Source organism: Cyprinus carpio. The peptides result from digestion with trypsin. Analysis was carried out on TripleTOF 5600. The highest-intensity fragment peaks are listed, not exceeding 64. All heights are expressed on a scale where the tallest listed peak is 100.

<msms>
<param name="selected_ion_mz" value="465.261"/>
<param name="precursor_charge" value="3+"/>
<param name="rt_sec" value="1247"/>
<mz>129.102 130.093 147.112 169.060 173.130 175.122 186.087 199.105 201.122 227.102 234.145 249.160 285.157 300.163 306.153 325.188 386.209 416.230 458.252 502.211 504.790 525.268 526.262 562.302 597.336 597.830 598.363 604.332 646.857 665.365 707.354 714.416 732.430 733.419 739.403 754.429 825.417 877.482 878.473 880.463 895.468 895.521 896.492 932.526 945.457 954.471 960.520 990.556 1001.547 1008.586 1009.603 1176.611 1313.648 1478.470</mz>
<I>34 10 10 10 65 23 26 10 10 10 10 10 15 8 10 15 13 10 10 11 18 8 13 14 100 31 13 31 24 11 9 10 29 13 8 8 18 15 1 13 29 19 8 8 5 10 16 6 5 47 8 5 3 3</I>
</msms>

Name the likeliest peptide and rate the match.
TVGQLYKEQLSK (almost certain)

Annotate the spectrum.
129.102 (y1-H2O) | 147.112 (y1) | 173.130 (a2) | 186.087 (int. GQ) | 201.122 (b2) | 234.145 (y2) | 285.157 (int. VGQ) | 386.209 (b4) | 458.252 (y4-NH3) | 504.790 (y8²⁺) | 597.336 (y10²⁺) | 604.332 (y5) | 646.857 (y11²⁺) | 714.416 (y6-H2O) | 732.430 (y6) | 877.482 (y7-H2O) | 878.473 (y7-NH3) | 990.556 (y8-H2O) | 1008.586 (y8) | 1176.611 (y10-NH3)

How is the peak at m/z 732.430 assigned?
It is y6 at m/z 732.430: the last 6 residues (KEQLSK), charge 1+.

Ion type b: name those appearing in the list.
b2 and b4.

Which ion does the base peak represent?
m/z 597.336 represents y10²⁺, namely the last 10 residues (GQLYKEQLSK), charge 2+.

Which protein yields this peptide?
Myosin-9 (LOC109079138, A0A8C2L8W7), residues 701 to 712; the same sequence is also encoded elsewhere (other genes: 38).